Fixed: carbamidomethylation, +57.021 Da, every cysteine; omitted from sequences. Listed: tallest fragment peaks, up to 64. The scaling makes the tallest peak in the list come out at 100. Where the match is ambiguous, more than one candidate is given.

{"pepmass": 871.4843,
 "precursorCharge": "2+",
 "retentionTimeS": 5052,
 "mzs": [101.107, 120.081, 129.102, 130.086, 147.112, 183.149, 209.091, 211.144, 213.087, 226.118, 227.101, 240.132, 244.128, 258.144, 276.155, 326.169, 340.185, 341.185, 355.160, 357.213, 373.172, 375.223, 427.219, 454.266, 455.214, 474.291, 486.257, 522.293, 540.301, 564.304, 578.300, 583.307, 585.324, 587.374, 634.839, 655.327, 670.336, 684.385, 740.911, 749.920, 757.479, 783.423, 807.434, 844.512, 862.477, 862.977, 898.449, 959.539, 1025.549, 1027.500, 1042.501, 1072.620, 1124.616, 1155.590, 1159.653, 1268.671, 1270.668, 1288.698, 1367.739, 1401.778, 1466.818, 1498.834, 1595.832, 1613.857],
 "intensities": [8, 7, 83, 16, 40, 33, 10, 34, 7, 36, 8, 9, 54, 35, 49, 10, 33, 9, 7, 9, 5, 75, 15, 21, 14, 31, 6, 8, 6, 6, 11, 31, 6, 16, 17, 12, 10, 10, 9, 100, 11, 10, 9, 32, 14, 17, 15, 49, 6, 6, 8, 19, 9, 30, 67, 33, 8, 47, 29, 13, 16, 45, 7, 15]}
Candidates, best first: {"KDPLESIDSGLLVVEK": "99%"}
Mods: none; Elemental formula: C77H132N18O27; Calculated mass: 1740.9509 Da; Intensity explained: 93%; Backbone bonds with an ion: 15 of 15; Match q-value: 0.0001; Protein: Mg-protoporphyrin IX chelatase (AXG93_698s1030, A0A176VEP4); Location: 410-425; Order not shown by the fragments: none
Matched peaks:
147.112  y1+
276.155  y2+
375.223  y3+
474.291  y4+
587.374  y5+
757.479  y7+
844.512  y8+
959.539  y9+
1072.620  y10+
1159.653  y11+
1288.698  y12+
1401.778  y13+
1498.834  y14+
749.920  y14++
1613.857  y15+
807.434  y15++
244.128  b2+
341.185  b3+
454.266  b4+
583.307  b5+
670.336  b6+
783.423  b7+
898.449  b8+
1042.501  b10+
1155.590  b11+
578.300  b11++
1268.671  b12+
634.839  b12++
1367.739  b13+
1466.818  b14+
129.102  y1-H2O+
130.086  y1-NH3+
258.144  y2-H2O+
357.213  y3-H2O+
740.911  y14-H2O++
226.118  b2-H2O+
227.101  b2-NH3+
101.107  a1+
862.477  precursor-H2O++
183.149  int(PL-CO)
211.144  int(PL)
213.087  int(DP)
326.169  int(DPL)
340.185  int(PLE)
373.172  int(IDSG)
427.219  int(PLES)
455.214  int(DPLE)
540.301  int(PLESI)
655.327  int(PLESID)
862.977  precursor-H2O++ M+1

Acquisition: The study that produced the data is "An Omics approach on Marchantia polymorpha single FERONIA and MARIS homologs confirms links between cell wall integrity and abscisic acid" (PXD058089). The sample derives from Marchantia polymorpha. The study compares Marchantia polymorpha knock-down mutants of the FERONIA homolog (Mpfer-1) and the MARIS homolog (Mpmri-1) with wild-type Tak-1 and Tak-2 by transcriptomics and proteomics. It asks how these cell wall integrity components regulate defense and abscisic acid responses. The sample: run type: fraction series; material: thallus with rhizoids; pooled conditions: Tak-1, Tak-2, Mpfer-1, Mpmri-1; extract: strong cation exchange fractionation; fraction: SCX fraction 7. Proteolysis was carried out with trypsin. The spectra come from Q Exactive Plus, and fragmentation was by HCD.